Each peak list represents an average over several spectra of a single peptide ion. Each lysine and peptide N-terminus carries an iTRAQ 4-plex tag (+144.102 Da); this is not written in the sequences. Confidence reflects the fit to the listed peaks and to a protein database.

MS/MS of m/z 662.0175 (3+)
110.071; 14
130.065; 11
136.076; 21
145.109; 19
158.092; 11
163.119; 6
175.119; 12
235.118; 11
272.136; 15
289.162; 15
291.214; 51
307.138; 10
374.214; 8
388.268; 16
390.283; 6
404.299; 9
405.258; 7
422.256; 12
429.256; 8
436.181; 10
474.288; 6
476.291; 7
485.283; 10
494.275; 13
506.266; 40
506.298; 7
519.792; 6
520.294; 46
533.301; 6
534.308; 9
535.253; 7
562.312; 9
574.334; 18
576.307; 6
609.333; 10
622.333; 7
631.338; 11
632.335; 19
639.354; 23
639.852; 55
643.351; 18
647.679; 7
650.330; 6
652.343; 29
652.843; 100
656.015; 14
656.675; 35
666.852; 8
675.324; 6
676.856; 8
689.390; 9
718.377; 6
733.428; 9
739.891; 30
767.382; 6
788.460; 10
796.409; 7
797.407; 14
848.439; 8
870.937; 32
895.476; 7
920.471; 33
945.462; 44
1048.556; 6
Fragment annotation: 520.294 is b6^2, 945.462 is y8, 870.937 is y13^2, 739.891 is y11^2, 632.335 is y5, 145.109 is tag ion, 272.136 is y2-NH3, 289.162 is y2, 656.015 is p-H2O^3, 797.407 is y12^2, 175.119 is y1, 158.092 is y1-NH3, 609.333 is y9^2, 534.308 is internal-FNK, 676.856 is b9^2, 718.377 is b10-H2O^2, 767.382 is b5
Putative peptide: VFDFNKPSETLENR
Certainty: 0.99
Monoisotopic mass: 1983.0305 Da | Explained intensity: 30% | Residues the ladder does not order: F4-N5, P7-E9, T10-E12

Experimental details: The sample analysed here came from Plasmodium falciparum. Note that fragmentation was by HCD.